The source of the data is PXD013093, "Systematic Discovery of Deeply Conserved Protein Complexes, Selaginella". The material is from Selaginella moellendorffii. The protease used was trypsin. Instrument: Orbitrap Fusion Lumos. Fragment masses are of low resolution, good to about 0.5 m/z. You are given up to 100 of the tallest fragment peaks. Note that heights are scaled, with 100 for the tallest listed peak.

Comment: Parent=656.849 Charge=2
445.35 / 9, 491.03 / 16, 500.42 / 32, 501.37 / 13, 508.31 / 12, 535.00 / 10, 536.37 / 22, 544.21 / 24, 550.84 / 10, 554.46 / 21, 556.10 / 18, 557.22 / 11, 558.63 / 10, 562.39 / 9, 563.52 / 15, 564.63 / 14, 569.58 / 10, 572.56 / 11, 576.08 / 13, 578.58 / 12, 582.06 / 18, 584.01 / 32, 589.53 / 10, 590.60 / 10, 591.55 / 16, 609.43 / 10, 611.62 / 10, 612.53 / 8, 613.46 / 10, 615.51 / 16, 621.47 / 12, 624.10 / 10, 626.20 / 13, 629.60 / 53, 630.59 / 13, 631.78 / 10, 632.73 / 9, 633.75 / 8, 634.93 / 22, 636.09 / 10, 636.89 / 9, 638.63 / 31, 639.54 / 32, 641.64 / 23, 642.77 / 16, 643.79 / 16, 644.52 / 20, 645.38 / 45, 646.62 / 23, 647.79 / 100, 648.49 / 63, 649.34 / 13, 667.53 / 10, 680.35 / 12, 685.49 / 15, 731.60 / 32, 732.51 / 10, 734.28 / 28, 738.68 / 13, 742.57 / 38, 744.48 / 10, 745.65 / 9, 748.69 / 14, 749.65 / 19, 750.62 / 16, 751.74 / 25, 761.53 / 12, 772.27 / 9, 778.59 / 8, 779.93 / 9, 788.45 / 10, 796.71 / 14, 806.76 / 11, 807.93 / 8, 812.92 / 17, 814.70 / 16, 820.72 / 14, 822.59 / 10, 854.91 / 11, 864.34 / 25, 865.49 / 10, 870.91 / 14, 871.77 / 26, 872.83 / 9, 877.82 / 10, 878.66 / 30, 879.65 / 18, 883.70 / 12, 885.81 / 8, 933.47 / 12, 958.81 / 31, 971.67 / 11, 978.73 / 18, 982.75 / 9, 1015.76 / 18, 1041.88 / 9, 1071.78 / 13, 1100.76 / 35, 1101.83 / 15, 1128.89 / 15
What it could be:
* LASYFTEALAAR (high, 99%)
Modifications: none
Molecular formula: C60H93N15O18
Theoretical neutral mass: 1311.6823 Da
Backbone bonds with an ion: 2 of 11
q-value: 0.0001
Residues whose order the peaks leave open: L1-Y4, T6-R12
Labelled peaks:
precursor-H2O++: 647.79
y7: 731.60
y8: 878.66
y8 13C: 879.65
y7 13C: 732.51